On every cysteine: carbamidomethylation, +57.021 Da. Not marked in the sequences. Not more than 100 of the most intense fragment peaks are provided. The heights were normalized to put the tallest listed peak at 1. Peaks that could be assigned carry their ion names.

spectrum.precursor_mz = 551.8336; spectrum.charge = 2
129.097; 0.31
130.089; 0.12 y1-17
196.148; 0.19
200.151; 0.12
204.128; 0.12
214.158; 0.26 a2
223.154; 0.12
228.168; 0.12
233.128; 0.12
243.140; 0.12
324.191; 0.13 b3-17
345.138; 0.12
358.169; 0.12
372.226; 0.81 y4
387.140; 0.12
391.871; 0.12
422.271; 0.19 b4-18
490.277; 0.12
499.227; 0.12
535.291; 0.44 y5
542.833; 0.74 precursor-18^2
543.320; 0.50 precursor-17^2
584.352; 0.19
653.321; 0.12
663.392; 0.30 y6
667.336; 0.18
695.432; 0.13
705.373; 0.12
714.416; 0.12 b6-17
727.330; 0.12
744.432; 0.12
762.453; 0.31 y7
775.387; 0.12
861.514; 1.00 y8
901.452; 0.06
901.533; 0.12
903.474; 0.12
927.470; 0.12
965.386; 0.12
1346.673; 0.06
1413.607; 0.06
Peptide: QIVVKYPAGK - 99%
Modifications: none
Calculated monoisotopic mass: 1101.6546 Da
Precursor mass error: -1.8 ppm
Matched intensity: 57%
Cleavages seen: 5 of 9

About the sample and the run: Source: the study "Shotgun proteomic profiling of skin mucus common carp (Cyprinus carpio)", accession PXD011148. This one is from Cyprinus carpio. Digest: trypsin. Spectrometer: TripleTOF 5600.